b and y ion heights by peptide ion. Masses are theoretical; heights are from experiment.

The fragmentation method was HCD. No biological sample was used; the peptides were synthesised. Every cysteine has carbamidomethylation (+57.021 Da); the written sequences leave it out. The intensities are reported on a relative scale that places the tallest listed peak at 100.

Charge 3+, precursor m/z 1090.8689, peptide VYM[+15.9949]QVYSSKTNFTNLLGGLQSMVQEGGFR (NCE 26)
<peaks>
1365.658|100% (y13)
1010.472|67% (y9)
1138.531|65% (y10)
792.400|45% (y7)
693.331|39% (y6)
637.301|36% (b5)
896.932|35% (b15²⁺)
1308.636|32% (y12)
923.440|29% (y8)
436.230|28% (y4)
1317.653|26% (y24²⁺)
538.233|25% (b4)
1478.742|21% (y14)
565.273|19% (y5)
410.174|17% (b3)
840.390|16% (b14²⁺)
175.119|14% (y1)
800.365|11% (b6)
1251.615|11% (y11)
953.474|8% (b16²⁺)
783.369|8% (b13²⁺)
739.875|8% (y14²⁺)
263.139|8% (b2)
1464.683|6% (b12)
732.845|6% (b12²⁺)
1203.571|5% (b10)
1236.121|5% (y23²⁺)
1565.730|5% (b13)
379.209|4% (y3)
683.333|4% (y13²⁺)
322.187|4% (y2)
1679.773|4% (b14)
887.397|4% (b7)
</peaks>

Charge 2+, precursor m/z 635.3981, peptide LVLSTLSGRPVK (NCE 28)
<peaks>
529.322|100% (y10²⁺)
213.160|80% (b2)
944.552|79% (y9)
1057.636|73% (y10)
643.389|57% (y6)
756.473|39% (y7)
857.520|38% (y8)
326.244|24% (b3)
556.357|23% (y5)
472.780|23% (y9²⁺)
578.856|20% (y11²⁺)
927.562|16% (b9)
343.234|13% (y3)
147.113|13% (y1)
1123.683|10% (b11)
413.276|8% (b4)
429.264|6% (y8²⁺)
514.324|5% (b5)
627.408|4% (b6)
1156.705|2% (y11)
499.335|2% (y4)
</peaks>

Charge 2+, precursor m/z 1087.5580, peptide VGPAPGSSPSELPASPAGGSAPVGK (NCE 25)
<peaks>
925.468|100% (y21²⁺)
1095.579|66% (y13)
1079.537|46% (b12)
840.457|33% (y10)
400.255|30% (y4)
1009.513|29% (y23²⁺)
1521.791|28% (y17)
998.527|24% (y12)
653.325|23% (b8)
325.187|18% (b4)
422.240|17% (b5)
254.150|12% (b3)
1038.024|12% (y24²⁺)
204.134|12% (y2)
743.405|12% (y9)
1176.589|12% (b13)
876.942|11% (y20²⁺)
927.489|11% (y11)
1208.663|10% (y14)
1424.738|10% (y16)
566.293|10% (b7)
1849.929|9% (y21)
1752.876|8% (y20)
1608.823|8% (y18)
960.987|7% (y22²⁺)
471.293|6% (y5)
750.378|6% (b9)
966.453|6% (b11)
1247.627|6% (b14)
672.367|5% (y8)
548.293|5% (y13²⁺)
1431.711|4% (b16)
303.203|4% (y3)
615.346|3% (y7)
761.399|3% (y17²⁺)
479.261|3% (b6)
147.113|2% (y1)
</peaks>

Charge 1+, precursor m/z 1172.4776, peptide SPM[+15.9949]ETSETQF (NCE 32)
<peaks>
461.170|100% (b4)
562.218|71% (b5)
332.127|27% (b3)
185.092|25% (b2)
778.292|20% (b7)
649.250|14% (b6)
294.145|11% (y2)
395.193|10% (y3)
879.340|10% (b8)
1007.399|8% (b9)
712.315|5% (y6)
1085.446|3% (y9)
166.086|2% (y1)
</peaks>

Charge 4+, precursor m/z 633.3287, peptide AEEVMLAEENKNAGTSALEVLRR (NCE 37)
<peaks>
201.087|100% (b2)
929.492|84% (y17²⁺)
643.862|50% (y12²⁺)
893.974|42% (y16²⁺)
986.035|40% (y18²⁺)
764.931|39% (y14²⁺)
829.453|39% (y15²⁺)
330.130|38% (b3)
619.997|29% (y17³⁺)
175.119|28% (y1)
586.841|22% (y11²⁺)
551.322|22% (y10²⁺)
707.910|21% (y13²⁺)
657.692|21% (y18³⁺)
701.372|19% (y19³⁺)
1051.555|15% (y19²⁺)
596.318|9% (y16³⁺)
429.198|7% (b4)
393.253|7% (y6²⁺)
543.373|6% (y4)
472.276|5% (y13³⁺)
472.288|5% (y8²⁺)
553.304|4% (y15³⁺)
272.190|4% (y4²⁺)
510.290|3% (y14³⁺)
672.415|3% (y5)
1101.637|3% (y10)
734.395|2% (y20³⁺)
444.304|2% (y3)
</peaks>

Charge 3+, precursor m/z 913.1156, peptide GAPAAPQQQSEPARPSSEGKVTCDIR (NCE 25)
<peaks>
1185.577|100% (y21²⁺)
368.193|49% (b5)
288.203|28% (y2)
297.156|17% (b4)
836.925|14% (y15²⁺)
1221.095|13% (y22²⁺)
1225.572|12% (b24²⁺)
944.963|8% (y17²⁺)
226.119|7% (b3)
1256.614|6% (y23²⁺)
1073.021|5% (y19²⁺)
1008.992|5% (y18²⁺)
1162.549|4% (b12)
539.271|3% (y9²⁺)
1305.141|3% (y24²⁺)
901.447|2% (y16²⁺)
1137.051|2% (y20²⁺)
1065.496|2% (b11)
721.363|2% (b8)
465.246|2% (b6)
1348.653|2% (y12)
593.304|2% (b7)
752.880|2% (y13²⁺)
849.421|2% (b9)
695.347|1% (b14²⁺)
129.066|1% (b2)
948.493|1% (y8)
674.830|1% (y12²⁺)
763.377|1% (y6)
175.119|1% (y1)
</peaks>

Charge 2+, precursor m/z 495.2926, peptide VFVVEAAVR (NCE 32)
<peaks>
743.441|100% (y7)
247.144|93% (b2)
644.373|87% (y6)
545.304|53% (y5)
416.262|27% (y4)
346.213|16% (b3)
890.509|14% (y8)
175.119|11% (y1)
345.224|5% (y3)
274.187|3% (y2)
322.690|1% (y6²⁺)
445.281|1% (b4)
372.224|1% (y7²⁺)
445.758|1% (y8²⁺)
716.398|1% (b7)
273.156|1% (y5²⁺)
574.324|1% (b5)
</peaks>

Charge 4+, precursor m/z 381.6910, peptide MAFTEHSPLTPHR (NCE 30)
<peaks>
409.231|100% (y3)
720.415|36% (y6)
510.278|34% (y4)
175.119|33% (y1)
205.119|25% (y3²⁺)
807.447|20% (y7)
312.178|19% (y2)
623.362|11% (y5)
472.757|8% (y8²⁺)
203.085|8% (b2)
392.204|6% (y10³⁺)
587.802|5% (y10²⁺)
661.336|5% (y11²⁺)
944.506|4% (y8)
360.711|3% (y6²⁺)
350.153|2% (b3)
537.278|2% (y9²⁺)
402.671|2% (b7²⁺)
156.593|1% (y2²⁺)
255.643|1% (y4²⁺)
</peaks>

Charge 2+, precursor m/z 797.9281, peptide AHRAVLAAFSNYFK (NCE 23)
<peaks>
651.341|100% (b12²⁺)
724.875|52% (b13²⁺)
937.537|43% (b9)
294.181|40% (y2)
1448.743|34% (b13)
1301.675|31% (b12)
535.310|28% (b5)
569.809|28% (b11²⁺)
474.235|26% (y8²⁺)
1230.652|23% (y11)
147.113|23% (y1)
</peaks>

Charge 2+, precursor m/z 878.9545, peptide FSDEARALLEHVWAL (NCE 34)
<peaks>
635.315|100% (b11²⁺)
1132.563|90% (b10)
684.849|25% (b12²⁺)
813.407|24% (b14²⁺)
1269.622|18% (b11)
1003.521|14% (b9)
1368.691|8% (b12)
890.437|8% (b8)
777.889|6% (b13²⁺)
566.785|3% (b10²⁺)
389.218|3% (y3)
706.315|2% (b6)
777.353|2% (b7)
445.722|2% (b8²⁺)
203.139|2% (y2)
235.108|2% (b2)
350.135|2% (b3)
625.346|2% (y5)
502.264|2% (b9²⁺)
132.102|1% (y1)
754.388|1% (y6)
</peaks>

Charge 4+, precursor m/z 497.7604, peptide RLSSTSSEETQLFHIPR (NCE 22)
<peaks>
570.812|100% (y9²⁺)
678.849|86% (y11²⁺)
635.333|83% (y10²⁺)
506.290|56% (y8²⁺)
632.336|46% (b6)
545.304|42% (b5)
722.365|42% (y12²⁺)
452.902|26% (y11³⁺)
719.368|21% (b7)
444.257|18% (b4)
272.172|13% (y2)
455.767|12% (y7²⁺)
481.912|12% (y12³⁺)
385.256|6% (y3)
669.383|5% (y5)
423.891|4% (y10³⁺)
391.737|4% (y6²⁺)
175.119|3% (y1)
</peaks>

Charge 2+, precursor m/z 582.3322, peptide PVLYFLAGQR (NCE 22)
<peaks>
967.536|100% (y8)
197.128|99% (b2)
854.452|73% (y7)
310.213|63% (b3)
691.389|59% (y6)
544.320|36% (y5)
473.276|33% (b4)
360.199|29% (y3)
431.236|29% (y4)
620.344|24% (b5)
733.428|22% (b6)
804.465|16% (b7)
1066.604|10% (y9)
484.272|8% (y8²⁺)
175.119|5% (y1)
</peaks>

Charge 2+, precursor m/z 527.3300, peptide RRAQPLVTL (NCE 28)
<peaks>
411.259|100% (b7²⁺)
461.783|62% (b8²⁺)
233.150|56% (y2)
361.725|42% (b6²⁺)
512.305|18% (b4)
542.355|17% (y5)
821.510|16% (b7)
722.442|8% (b6)
132.102|6% (y1)
313.210|5% (b2)
384.247|5% (b3)
670.413|4% (y6)
305.183|4% (b5²⁺)
332.218|4% (y3)
256.656|2% (b4²⁺)
</peaks>

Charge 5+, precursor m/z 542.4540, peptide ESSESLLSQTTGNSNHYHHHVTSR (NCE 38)
<peaks>
217.082|100% (b2)
599.326|76% (y5)
736.385|65% (y6)
462.267|65% (y4)
773.356|62% (y13²⁺)
873.444|60% (y7)
874.404|56% (y15²⁺)
363.199|48% (y3)
304.114|45% (b3)
175.119|43% (y1)
368.696|32% (y6²⁺)
587.287|31% (y9²⁺)
549.589|28% (y14³⁺)
687.824|27% (y11²⁺)
1036.507|23% (y8)
515.907|20% (y13³⁺)
583.272|19% (y15³⁺)
437.226|19% (y7²⁺)
518.757|18% (y8²⁺)
823.880|17% (y14²⁺)
644.308|17% (y10²⁺)
520.189|17% (b5)
633.273|17% (b6)
744.846|16% (y12²⁺)
262.151|13% (y2)
433.157|7% (b4)
</peaks>